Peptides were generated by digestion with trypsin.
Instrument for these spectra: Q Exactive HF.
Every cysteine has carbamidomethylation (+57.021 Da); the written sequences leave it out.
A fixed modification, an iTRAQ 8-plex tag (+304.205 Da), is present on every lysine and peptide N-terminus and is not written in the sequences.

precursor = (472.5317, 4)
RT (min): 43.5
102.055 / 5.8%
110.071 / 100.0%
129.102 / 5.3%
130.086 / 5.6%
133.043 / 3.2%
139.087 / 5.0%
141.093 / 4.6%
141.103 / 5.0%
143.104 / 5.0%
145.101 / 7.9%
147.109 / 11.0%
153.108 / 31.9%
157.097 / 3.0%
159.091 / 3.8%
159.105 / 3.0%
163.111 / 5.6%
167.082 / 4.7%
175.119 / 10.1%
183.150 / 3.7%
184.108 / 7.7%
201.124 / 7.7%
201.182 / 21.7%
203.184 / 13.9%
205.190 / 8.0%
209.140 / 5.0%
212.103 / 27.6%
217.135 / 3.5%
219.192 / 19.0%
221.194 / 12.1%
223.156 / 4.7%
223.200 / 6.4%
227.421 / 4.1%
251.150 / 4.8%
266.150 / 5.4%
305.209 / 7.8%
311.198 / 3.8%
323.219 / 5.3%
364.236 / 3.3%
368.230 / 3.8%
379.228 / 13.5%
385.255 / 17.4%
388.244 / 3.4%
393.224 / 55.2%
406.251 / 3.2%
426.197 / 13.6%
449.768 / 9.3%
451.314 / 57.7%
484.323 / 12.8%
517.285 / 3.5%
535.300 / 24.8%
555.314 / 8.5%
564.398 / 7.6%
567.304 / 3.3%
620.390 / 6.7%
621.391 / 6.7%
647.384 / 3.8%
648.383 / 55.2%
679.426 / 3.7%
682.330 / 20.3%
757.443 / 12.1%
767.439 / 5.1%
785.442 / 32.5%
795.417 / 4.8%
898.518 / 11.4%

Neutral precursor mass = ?
1886.098 Da, found by subtracting 1.00728 from the m/z and multiplying the difference by 4.

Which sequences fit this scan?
{"TELHIPNVDLK": "99%"}

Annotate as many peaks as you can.
110.071 immonium H; 451.314 y1; 393.224 b4++; 648.383 b3; 785.442 b4; 212.103 internal PN; 535.300 b2; 426.197 internal PNVD; 757.443 a4; 898.518 b5; 449.768 b5++; 555.314 b7++; 305.209 intact tag; 184.108 internal PN-CO; 564.398 y2; 620.390 a3; 102.055 immonium E; 251.150 internal LH; 223.156 internal LH-CO; 679.426 y3; 517.285 b2-H2O

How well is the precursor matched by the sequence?
The calculated m/z comes out at 472.5344, for an error of -5.8 ppm.

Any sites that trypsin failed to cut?
None present.

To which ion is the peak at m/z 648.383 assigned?
It is b3 at m/z 648.383: the first 3 residues (TEL), charge 1+.